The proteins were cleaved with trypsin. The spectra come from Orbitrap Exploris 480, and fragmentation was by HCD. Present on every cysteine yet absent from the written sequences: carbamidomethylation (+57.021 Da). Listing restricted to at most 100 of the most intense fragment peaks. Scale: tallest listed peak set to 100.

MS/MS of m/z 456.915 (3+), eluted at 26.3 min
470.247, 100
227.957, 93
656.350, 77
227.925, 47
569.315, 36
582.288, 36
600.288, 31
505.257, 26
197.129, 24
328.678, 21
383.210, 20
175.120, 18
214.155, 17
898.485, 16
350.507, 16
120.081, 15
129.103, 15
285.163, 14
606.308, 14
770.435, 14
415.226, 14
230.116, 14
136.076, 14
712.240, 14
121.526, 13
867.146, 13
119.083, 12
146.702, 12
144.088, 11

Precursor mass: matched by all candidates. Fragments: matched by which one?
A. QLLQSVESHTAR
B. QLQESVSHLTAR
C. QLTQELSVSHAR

The answer is C, QLTQELSVSHAR. Count of matched b and y ions: 1 for A, 1 for B and 9 for C.

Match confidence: 99%
Annotated peaks: 470.25 y4, 656.35 y6, 569.32 y5, 582.29 b5-H2O, 600.29 b5, 505.26 y9-NH3++, 328.68 y6++, 383.21 y3, 175.12 y1, 214.16 a2, 898.49 y8, 285.16 y5++, 230.12 internal-TQ